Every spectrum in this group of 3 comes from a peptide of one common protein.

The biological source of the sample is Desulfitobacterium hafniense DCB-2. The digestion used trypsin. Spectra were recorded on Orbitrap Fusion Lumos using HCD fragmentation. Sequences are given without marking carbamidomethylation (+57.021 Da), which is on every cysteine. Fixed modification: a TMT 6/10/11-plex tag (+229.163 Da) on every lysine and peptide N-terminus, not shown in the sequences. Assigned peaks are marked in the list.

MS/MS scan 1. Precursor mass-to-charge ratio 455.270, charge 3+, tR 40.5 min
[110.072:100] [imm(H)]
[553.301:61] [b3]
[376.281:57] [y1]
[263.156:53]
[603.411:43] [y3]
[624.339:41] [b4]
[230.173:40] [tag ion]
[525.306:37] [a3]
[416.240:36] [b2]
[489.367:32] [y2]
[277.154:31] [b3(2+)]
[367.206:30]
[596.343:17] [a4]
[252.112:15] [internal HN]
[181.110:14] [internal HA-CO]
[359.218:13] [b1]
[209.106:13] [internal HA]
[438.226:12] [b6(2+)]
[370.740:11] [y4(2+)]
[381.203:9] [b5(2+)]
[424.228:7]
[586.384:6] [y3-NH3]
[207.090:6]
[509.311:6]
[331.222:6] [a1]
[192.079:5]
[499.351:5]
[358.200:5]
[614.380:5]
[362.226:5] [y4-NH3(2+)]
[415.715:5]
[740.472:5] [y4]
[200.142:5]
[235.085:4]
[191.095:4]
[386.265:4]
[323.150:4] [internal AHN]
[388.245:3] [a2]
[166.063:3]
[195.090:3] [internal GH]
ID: EGHAHNIK, high, 99%

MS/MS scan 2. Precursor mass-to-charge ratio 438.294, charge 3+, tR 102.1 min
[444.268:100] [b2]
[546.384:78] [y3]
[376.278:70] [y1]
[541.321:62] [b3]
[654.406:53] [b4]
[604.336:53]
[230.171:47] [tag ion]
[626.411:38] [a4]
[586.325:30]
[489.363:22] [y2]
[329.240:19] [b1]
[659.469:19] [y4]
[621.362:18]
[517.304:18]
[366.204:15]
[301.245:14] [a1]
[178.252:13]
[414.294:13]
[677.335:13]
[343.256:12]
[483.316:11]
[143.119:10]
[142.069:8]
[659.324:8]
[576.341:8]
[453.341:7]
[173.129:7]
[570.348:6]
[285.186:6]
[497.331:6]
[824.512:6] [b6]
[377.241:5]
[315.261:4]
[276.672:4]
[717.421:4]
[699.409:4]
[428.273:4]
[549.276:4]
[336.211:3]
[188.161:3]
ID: VDPLLGLK, high, 99%

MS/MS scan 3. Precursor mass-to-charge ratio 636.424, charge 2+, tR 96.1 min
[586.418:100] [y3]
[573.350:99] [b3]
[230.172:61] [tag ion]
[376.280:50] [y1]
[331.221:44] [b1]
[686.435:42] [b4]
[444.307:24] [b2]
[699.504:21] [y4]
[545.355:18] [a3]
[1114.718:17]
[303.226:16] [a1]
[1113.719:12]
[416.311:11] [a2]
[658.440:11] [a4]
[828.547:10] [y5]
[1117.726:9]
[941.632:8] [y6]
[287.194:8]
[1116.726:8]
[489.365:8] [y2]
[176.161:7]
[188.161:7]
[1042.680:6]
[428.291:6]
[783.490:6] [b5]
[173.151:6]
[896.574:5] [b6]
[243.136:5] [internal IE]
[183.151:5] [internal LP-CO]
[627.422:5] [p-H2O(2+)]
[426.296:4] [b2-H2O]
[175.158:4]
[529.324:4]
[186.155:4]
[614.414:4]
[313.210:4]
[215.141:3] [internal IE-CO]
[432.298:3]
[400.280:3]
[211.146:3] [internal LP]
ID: TIELPIK, high, 99%

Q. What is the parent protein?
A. DNA-directed RNA polymerase subunit beta' (rpoC, Q250N9).

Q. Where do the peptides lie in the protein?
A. EGHAHNIK (383-390), TIELPIK (720-726), VDPLLGLK (1115-1122).

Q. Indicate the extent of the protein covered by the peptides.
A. The coverage comes to 23 of 1161 residues, or 2%.